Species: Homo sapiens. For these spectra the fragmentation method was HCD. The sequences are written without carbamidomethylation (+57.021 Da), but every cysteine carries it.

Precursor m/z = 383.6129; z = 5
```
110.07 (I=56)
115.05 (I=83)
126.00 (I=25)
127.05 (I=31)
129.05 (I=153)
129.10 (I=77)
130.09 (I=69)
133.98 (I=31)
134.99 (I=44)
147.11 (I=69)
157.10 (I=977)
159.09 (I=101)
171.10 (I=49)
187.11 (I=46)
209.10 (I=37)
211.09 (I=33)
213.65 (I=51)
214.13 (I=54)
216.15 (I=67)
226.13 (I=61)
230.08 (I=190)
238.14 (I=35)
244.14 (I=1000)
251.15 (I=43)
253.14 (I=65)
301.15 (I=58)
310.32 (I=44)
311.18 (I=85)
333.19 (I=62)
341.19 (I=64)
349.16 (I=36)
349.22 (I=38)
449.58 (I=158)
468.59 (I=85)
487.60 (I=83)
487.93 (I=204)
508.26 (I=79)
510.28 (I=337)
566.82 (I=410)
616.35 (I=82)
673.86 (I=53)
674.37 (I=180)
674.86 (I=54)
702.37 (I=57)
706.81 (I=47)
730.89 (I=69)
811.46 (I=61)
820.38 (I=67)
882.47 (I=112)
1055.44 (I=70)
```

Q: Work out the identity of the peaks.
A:
  244.14 b2+
  566.82 y9++
  510.28 y8++
  230.08 internal GGD
  449.58 y11+++
  159.09 immonium W
  468.59 y12+++
  115.05 internal GG
  487.60 y13+++
  616.35 y10++
  129.10 y1-H2O+
  147.11 y1+
  730.89 y13++
  130.09 y1-NH3+
  216.15 a2+
  341.19 b3+
  333.19 y2+
  811.46 y6+
  226.13 b2-H2O+
  110.07 immonium H
  673.86 y11++
  171.10 b3++
  251.15 internal LH
  209.10 internal HA

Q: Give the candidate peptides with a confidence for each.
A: RSPLGGDVLHAHLDIWK (near certain)

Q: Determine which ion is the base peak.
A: m/z: 244.14 | Ion: b2+ | Description: the first 2 residues (RS), charge 1+